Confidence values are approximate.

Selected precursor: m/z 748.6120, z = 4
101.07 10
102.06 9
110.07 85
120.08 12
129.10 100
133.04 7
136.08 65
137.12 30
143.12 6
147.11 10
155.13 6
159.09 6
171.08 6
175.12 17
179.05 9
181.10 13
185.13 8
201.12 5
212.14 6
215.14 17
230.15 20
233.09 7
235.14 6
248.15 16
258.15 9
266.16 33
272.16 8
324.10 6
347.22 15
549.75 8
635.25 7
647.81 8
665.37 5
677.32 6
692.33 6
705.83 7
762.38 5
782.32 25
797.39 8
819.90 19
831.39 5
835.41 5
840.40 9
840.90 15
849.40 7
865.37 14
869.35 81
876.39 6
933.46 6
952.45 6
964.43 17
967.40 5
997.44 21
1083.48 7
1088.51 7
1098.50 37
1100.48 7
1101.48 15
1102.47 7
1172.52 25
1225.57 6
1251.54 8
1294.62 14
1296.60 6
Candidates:
1. HKVYAC(cam)EVTHQGLSSPVTKSFNRGEC(cam) (99%)
Monoisotopic mass: 2990.4127 Da
Mass error: +2.1 ppm
Observed mass: 2990.419 Da
Order not shown by the fragments: H1-K2, Y4-T9, P16-V17, N22-E25
Labelled peaks:
101.07,Q immonium
102.06,E immonium
110.07,H immonium
120.08,F immonium
133.04,C(cam) immonium
136.08,Y immonium
179.05,y1
201.12,int. VT
212.14,int. TK-H2O
230.15,int. TK
248.15,b2-H2O
258.15,int. GLS
266.16,b2
347.22,b3-H2O
549.75,y9++
635.25,y5
647.81,y11++
677.32,b11++
705.83,b12++
762.38,b13++
782.32,y6
797.39,b14-NH3++
819.90,y15++
840.40,b15-H2O++
840.90,b15-NH3++
849.40,b15++
869.35,y7
876.39,y23+++
952.45,y17++
997.44,y8
1088.51,b9
1098.50,y9
1225.57,b10
1294.62,y11

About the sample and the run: Species: Homo sapiens. Conditions of this sample: material: breast tumour tissue (FFPE) spiked with super-SILAC mix. The fragmentation method was HCD.